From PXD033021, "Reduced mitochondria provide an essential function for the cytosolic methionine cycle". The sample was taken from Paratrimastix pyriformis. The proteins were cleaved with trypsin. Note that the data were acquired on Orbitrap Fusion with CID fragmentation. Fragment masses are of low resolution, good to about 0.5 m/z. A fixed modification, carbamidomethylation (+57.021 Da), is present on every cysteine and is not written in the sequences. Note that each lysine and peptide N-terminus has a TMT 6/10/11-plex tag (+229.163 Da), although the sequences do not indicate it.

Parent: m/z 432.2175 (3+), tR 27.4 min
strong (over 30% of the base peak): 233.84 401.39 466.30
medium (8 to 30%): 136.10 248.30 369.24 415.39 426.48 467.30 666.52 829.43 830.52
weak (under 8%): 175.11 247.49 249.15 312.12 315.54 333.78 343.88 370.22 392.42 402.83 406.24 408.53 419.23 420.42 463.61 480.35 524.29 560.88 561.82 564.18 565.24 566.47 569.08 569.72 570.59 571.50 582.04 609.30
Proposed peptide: YSEGYPGHR, probability 0.99
Formula: C55[13C]4H84N15[15N]O17 | Error: +0.1 ppm | Matched intensity: 63% | Bond coverage: 7 of 8 | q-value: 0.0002 | Protein: Serine hydroxymethyltransferase (PAPYR_1430, M4QUY1) | Stretches of unproven order: Y1-S2
Fragment ions: y1 175.11, y2 312.12, y3 369.24, y4 466.30, y4++ 233.84, y6++ 343.88, b2 480.35, b3 609.30, b4 666.52, b4++ 333.78, b5 829.43, b5++ 415.39, b8++ 560.88, b5-H2O++ 406.24, prec-H2O+++ 426.48, Y immonium 136.10, y3 13C 370.22, y4 13C 467.30, b5 13C 830.52